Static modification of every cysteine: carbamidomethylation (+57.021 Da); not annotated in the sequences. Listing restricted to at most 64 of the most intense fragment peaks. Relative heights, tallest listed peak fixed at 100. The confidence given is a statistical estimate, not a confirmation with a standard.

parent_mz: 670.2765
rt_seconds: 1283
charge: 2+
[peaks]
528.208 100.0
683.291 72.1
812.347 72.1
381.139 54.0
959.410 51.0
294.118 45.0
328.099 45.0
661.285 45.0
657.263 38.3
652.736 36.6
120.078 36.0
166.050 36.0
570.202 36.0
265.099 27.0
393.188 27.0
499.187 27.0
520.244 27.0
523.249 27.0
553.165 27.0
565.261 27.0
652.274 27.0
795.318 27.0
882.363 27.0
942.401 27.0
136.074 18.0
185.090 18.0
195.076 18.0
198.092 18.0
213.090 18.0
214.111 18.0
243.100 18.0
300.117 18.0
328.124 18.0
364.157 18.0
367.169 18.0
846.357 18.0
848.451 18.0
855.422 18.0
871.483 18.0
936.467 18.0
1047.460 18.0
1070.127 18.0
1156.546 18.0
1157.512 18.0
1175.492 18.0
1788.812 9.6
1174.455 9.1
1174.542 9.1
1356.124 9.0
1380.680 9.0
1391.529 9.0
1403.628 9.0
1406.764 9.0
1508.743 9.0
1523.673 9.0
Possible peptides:
  DPDGNALEFSQM[Oxidation] (0.90)
PTMs: oxidation on M12 | Theoretical neutral mass: 1338.5398 Da | Error: -1.0 ppm | Cleavages seen: 5 of 11 | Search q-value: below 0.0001 | Observed mass: 1338.538 Da
Annotation:
185.090 a2
195.076 b2-H2O
213.090 b2
300.117 a3
381.139 y3
499.187 b5
528.208 y4
657.263 y5
683.291 b7
795.318 b8-NH3
812.347 b8
942.401 b9-NH3
959.410 b9

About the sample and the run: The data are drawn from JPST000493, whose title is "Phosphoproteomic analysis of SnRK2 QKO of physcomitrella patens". Sample conditions: organism: Physcomitrella patens. Cleavage enzyme: trypsin. Instrument for these spectra: TripleTOF 5600.